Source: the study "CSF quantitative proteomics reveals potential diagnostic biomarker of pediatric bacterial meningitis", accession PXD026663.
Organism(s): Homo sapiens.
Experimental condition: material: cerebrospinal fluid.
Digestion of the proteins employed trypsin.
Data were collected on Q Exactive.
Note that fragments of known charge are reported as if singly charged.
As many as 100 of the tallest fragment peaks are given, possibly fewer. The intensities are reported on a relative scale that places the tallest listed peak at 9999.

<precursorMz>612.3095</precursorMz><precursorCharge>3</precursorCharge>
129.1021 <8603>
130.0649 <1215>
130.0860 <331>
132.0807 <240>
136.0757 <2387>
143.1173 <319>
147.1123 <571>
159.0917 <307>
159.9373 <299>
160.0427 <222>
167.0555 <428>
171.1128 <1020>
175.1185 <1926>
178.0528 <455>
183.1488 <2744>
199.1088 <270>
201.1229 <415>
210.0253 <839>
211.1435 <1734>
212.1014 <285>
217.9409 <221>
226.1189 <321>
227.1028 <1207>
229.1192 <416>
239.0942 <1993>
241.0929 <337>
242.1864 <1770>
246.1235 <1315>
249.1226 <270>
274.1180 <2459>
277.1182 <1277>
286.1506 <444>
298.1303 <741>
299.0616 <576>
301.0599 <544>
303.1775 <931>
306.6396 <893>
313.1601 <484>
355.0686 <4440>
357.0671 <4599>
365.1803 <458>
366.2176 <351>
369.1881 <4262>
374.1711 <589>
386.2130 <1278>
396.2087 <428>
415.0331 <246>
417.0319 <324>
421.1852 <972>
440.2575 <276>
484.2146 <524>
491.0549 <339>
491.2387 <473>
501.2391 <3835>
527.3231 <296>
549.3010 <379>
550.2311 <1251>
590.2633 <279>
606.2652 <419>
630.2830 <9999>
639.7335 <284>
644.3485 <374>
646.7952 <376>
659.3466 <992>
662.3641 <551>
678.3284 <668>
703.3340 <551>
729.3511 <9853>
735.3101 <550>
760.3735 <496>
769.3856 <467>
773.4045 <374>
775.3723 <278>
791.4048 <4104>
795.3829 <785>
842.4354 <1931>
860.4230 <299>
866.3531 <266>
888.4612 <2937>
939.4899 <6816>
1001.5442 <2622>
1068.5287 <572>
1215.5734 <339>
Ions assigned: 175.1185 -> y1 +R, 303.1775 -> y2 +Q, 491.2387 -> y3 +M[Carbamidomethyl], 246.1235 -> y3^2, 606.2652 -> y4 +D, 735.3101 -> y5 +E, 242.1864 -> b2 +LK, 662.3641 -> b5 +SWF, 791.4048 -> b6 +E, 396.2087 -> b6^2, 888.4612 -> b7 +P, 1001.5442 -> b8 +L, 286.1506 -> y2-NH3, 644.3485 -> b5-H2O, 773.4045 -> b6-H2O, 159.0917 -> imm(W)
Interpretation: LKSWFEPLVEDM[Carbamidomethyl]QR
How sure: 90%
Runners-up: n/a
Mods: carbamidomethylation on M12
Formula: C83H127N21O24S
Calculated monoisotopic mass: 1833.9084 Da
Error: -0.9 ppm
Intensity explained: 17%
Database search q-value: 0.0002
Measured neutral mass: 1833.907 Da